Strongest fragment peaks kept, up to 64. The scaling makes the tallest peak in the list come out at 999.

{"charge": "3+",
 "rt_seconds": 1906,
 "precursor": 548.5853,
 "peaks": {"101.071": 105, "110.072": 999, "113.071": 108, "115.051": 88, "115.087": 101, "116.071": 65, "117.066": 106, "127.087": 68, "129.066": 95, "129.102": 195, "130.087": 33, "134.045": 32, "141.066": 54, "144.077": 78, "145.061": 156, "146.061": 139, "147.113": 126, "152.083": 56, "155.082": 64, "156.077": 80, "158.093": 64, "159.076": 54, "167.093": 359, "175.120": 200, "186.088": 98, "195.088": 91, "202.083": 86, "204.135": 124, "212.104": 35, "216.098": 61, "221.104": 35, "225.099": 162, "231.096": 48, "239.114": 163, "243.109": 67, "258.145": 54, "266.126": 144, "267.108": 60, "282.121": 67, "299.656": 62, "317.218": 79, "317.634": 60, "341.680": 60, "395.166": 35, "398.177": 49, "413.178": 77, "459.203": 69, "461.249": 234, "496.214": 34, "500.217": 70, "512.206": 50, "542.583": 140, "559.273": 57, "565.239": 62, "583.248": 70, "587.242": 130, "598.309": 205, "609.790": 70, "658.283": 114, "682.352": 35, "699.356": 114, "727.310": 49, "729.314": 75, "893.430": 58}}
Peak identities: 101.071 [Imm-Q], 110.072 [Imm-H], 117.066 [a2], 145.061 [b2], 158.093 [y1-NH3], 175.120 [y1], 202.083 [b3], 282.121 [int(GSH)], 299.656 [y5(2+)], 461.249 [y4], 542.583 [precursor-H2O(3+)], 559.273 [y10(2+)], 583.248 [b12-H2O(2+)], 598.309 [y5], 609.790 [y11(2+)], 699.356 [y6], 893.430 [y8]
Possible identities: {"SGGSHTHSGHTHSQAR": "almost certain"}
Mods: none
Error: +1.9 ppm
Bonds covered: 9 of 15
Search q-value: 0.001
From protein: Filaggrin-2 (FLG2, Q5D862)
Position in protein: 1890-1905
Organism: Homo sapiens
Precursor neutral mass: 1642.734 Da
Specificity: one end was not made by the enzyme
Order not shown by the fragments: S1-G2, S4-H5, H7-S8, G9-H10, S13-A15

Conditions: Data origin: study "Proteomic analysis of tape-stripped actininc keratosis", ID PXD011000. Organism of origin: Homo sapiens. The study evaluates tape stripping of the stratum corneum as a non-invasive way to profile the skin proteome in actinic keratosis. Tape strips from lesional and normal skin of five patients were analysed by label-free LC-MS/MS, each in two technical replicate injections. Experimental condition: material: skin stratum corneum (tape strip); clinical group: actinic keratosis lesion. Cleaved with trypsin. Acquisition details: instrument Q Exactive, fragmentation HCD.